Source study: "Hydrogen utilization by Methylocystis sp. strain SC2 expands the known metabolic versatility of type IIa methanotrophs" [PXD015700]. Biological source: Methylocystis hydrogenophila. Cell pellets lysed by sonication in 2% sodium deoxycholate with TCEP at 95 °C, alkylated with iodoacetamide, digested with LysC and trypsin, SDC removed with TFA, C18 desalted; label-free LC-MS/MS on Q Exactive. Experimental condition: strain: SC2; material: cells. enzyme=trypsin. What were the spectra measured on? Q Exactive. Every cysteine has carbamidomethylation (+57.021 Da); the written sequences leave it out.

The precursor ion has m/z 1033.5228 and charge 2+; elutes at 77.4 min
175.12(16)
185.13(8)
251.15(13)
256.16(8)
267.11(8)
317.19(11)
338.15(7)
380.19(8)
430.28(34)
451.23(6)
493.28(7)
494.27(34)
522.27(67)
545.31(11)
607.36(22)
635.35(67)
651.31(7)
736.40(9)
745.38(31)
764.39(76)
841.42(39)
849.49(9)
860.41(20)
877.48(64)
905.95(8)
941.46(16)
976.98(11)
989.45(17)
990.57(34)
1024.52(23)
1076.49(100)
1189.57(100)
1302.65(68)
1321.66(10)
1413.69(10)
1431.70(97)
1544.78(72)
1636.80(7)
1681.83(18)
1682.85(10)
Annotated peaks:
| m/z | ion |
|---|---|
| 175.12 | y1 |
| 185.13 | b2 |
| 251.15 | HL internal |
| 256.16 | b3 |
| 267.11 | EH internal |
| 317.19 | y3 |
| 338.15 | AEH internal |
| 380.19 | EHL internal |
| 430.28 | y4 |
| 451.23 | AEHL internal |
| 493.28 | HLEI internal |
| 494.27 | a5 |
| 522.27 | b5 |
| 545.31 | y5 |
| 607.36 | a6 |
| 635.35 | b6 |
| 736.40 | a7 |
| 745.38 | y7 |
| 764.39 | b7 |
| 841.42 | y15^2 |
| 849.49 | a8 |
| 860.41 | y8 |
| 877.48 | b8 |
| 905.95 | y16^2 |
| 941.46 | y17^2 |
| 976.98 | y18^2 |
| 989.45 | y9 |
| 990.57 | b9 |
| 1024.52 | precursor-H2O^2 |
| 1076.49 | y10 |
| 1189.57 | y11 |
| 1302.65 | y12 |
| 1321.66 | b12 |
| 1413.69 | y13-H2O |
| 1431.70 | y13 |
| 1544.78 | y14 |
| 1681.83 | y15 |
Interpretation: IAAEHLEIISEDAEDLAAR (confident, 99%)
Bonds covered: 16 of 18
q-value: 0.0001
Order taken from the database: A13-E14